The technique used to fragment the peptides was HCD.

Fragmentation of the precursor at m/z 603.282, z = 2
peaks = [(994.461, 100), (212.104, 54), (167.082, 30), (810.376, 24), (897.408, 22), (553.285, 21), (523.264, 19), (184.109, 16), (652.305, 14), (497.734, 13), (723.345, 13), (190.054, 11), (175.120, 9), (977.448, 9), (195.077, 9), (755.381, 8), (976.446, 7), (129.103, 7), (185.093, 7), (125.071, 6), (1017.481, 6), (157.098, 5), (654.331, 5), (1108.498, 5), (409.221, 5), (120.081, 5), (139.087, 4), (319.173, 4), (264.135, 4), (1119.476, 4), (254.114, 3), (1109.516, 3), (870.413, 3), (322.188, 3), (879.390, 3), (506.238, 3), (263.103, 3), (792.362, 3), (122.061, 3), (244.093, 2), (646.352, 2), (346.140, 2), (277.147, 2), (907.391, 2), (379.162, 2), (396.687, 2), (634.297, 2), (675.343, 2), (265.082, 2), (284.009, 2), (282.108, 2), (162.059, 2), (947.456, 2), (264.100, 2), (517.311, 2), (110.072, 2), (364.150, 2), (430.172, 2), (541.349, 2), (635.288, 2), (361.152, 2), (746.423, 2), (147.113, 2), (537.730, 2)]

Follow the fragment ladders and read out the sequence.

Converting the precursor at m/z 603.282 (2+) to neutral mass gives 1204.549 Da.

Reading from the C-terminal end, the y series starts at water plus a proton (19.018):
y1 175.120: +156.102 = R
y2 322.188: +147.068 = F
y3 409.221: +87.033 = S
y4 523.264: +114.043 = N
y5 652.305: +129.041 = E
y6 723.345: +71.040 = A
y7 810.376: +87.031 = S
y8 897.408: +87.032 = S
y9 994.461: +97.053 = P
y10 1108.498: +114.037 = N
From the last y ion to the intact peptide (MH+): 97.06 = P

This spectrum was matched to PNPSSAENSFR, which has a computed mass of 1204.547 Da.

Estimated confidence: 99%
Fragment annotation: 120.081 = immonium F | 157.098 = internal PS-CO | 167.082 = internal PS-H2O | 175.120 = y1 | 184.109 = a2 | 185.093 = internal PS | 195.077 = b2-NH3 | 212.104 = b2 | 244.093 = internal EN | 322.188 = y2 | 379.162 = b4-NH3 | 396.687 = y7-H2O 2+ | 409.221 = y3 | 497.734 = y9 2+ | 506.238 = y4-NH3 | 523.264 = y4 | 634.297 = y5-H2O | 652.305 = y5 | 723.345 = y6 | 792.362 = y7-H2O | 810.376 = y7 | 879.390 = y8-H2O | 897.408 = y8 | 976.446 = y9-H2O | 994.461 = y9 | 1108.498 = y10